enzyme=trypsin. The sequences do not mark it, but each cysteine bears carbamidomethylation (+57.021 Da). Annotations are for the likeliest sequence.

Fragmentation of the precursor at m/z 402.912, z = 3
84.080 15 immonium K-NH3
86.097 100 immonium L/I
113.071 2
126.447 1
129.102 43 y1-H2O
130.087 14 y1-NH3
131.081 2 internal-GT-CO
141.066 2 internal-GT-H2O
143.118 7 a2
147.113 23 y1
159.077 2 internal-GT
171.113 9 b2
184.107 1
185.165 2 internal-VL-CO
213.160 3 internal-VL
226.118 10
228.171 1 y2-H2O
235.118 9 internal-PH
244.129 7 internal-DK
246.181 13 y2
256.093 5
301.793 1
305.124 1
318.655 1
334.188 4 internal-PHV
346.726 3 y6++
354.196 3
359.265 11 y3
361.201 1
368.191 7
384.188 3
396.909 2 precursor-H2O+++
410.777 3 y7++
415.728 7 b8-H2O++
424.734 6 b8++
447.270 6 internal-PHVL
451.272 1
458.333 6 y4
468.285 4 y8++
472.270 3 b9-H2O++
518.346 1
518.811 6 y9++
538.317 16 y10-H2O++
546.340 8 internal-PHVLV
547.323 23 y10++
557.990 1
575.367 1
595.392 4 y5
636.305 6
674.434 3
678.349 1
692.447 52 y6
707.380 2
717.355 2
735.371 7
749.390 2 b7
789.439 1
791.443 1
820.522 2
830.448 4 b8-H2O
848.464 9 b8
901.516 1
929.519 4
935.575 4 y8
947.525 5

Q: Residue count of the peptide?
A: Residue count: 11.

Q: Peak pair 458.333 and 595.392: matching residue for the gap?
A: For a gap of 137.059, the match is histidine (H), with residue mass 137.059.

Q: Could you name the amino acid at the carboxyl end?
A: Lysine, symbol K.

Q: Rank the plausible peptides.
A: LGTDKPHVLVK
Match confidence: confident, 99%

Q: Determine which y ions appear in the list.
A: y1, y2, y3, y4, y5, y6, y7, y8, y9 and y10.

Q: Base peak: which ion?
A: The peak at m/z 86.097 is assigned to immonium L/I, which represents the immonium ion of leucine or isoleucine.

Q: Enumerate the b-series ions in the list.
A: b2, b7 and b8.

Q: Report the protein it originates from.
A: BAH domain-containing protein (SMACR_08051, A0A8S8ZLG4), residues 311 to 321.